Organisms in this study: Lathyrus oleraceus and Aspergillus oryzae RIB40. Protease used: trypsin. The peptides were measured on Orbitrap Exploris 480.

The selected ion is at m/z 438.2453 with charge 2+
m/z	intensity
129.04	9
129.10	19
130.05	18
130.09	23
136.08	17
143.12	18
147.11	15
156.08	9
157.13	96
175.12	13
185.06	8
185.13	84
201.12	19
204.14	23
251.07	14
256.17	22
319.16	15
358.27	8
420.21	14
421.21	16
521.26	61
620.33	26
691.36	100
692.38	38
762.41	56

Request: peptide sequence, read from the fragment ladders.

The precursor has m/z 438.2453 and charge 2+, which gives a neutral mass of 874.476 Da.

Reading the y ions from the C-terminus, with water plus a proton (19.018) as the start:
y1 147.11: +128.09 = K
y2 204.14: +57.03 = G
y3 319.16: +115.02 = D
y4 420.21: +101.05 = T
y5 521.26: +101.05 = T
y6 620.33: +99.07 = V
y7 691.36: +71.03 = A
y8 762.41: +71.05 = A
The last y ion falls 113.07 short of MH+, which corresponds to L/I

From a start of one proton (1.007), the b ions read from the N-terminal end:
b2 185.13: +184.12 = a gap that may be A + L/I (this step gives no order)
b3 256.17: +71.04 = A

We match the spectrum to LAAVTTDGK, calculated mass 874.476 Da. The mass differences alone cannot distinguish L from I.

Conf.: 0.99
Matched peaks: 147.11 is y_1, 204.14 is y_2, 319.16 is y_3, 420.21 is y_4, 521.26 is y_5, 620.33 is y_6, 691.36 is y_7, 762.41 is y_8, 185.13 is b_2, 256.17 is b_3, 129.10 is y_1-H2O, 130.09 is y_1-NH3, 157.13 is a_2, 201.12 is internal VT